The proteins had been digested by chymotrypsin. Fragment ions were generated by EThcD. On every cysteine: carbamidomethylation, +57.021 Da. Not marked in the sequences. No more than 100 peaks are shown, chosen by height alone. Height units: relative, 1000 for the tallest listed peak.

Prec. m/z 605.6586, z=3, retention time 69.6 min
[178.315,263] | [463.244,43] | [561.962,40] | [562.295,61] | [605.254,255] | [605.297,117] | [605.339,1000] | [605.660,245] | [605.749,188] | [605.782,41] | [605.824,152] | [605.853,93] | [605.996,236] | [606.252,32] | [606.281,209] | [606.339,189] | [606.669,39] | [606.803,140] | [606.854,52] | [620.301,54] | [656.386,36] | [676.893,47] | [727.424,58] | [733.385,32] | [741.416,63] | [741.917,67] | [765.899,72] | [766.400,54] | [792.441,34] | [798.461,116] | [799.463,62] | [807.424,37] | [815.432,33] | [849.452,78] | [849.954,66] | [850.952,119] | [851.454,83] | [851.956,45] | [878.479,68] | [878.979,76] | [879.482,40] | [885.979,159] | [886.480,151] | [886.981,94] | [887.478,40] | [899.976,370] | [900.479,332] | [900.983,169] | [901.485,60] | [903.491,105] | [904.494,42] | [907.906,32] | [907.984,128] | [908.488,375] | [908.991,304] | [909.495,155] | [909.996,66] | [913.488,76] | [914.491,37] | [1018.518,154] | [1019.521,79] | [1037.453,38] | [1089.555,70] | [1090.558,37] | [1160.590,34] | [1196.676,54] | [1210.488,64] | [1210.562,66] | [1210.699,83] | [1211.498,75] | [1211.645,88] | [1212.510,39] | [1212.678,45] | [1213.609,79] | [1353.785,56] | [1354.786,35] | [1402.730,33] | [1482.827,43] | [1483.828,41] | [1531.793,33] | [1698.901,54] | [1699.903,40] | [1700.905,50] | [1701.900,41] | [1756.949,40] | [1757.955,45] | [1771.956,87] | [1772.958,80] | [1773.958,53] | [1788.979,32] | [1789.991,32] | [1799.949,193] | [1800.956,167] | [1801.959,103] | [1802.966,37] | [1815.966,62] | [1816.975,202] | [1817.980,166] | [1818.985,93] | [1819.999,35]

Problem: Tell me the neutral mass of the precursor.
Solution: 1813.954 Da, found by subtracting 1.00728 from the m/z and multiplying the difference by 3.

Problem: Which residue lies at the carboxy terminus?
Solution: Leucine or isoleucine, written L/I.

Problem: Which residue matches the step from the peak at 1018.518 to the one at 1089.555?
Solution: Between the peaks lies a gap of 71.037, matching alanine (A), for which the residue mass is 71.037.

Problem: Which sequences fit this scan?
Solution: TDTERLIGDAAKNQVAL
Estimated confidence: confident, 99%
Next best: nothing close

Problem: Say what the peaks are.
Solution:
656.386,z6+
727.424,z7+
798.461,z8+
913.488,z9+
1196.676,z12+
676.893,z13++
741.416,z14++
849.452,z16++
620.301,c5+
733.385,c6+
1018.518,c9+
1089.555,c10+
1160.590,c11+
1402.730,c13+
765.899,c14++
815.432,c15++
1700.905,c16+
850.952,c16++
799.463,z8+H+
914.491,z9+H+
1353.785,z13+H+
1482.827,z14+H+
1698.901,z16+H+
605.660,parent+++
907.984,parent++
741.917,z14++ isotope
766.400,c14++ isotope
849.954,z16++ isotope
851.454,c16++ isotope
851.956,c16++ 2nd isotope
1019.521,c9+ isotope
1090.558,c10+ isotope
1354.786,z13+H+ isotope
1483.828,z14+H+ isotope
1699.903,z16+H+ isotope
1701.900,c16+ isotope

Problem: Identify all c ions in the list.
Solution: c5, c6, c9, c10, c11, c13, c14, c15 and c16.

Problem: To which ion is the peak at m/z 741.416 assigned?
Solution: m/z 741.416 corresponds to z14++, i.e. the last 14 residues (ERLIGDAAKNQVAL), charge 2+.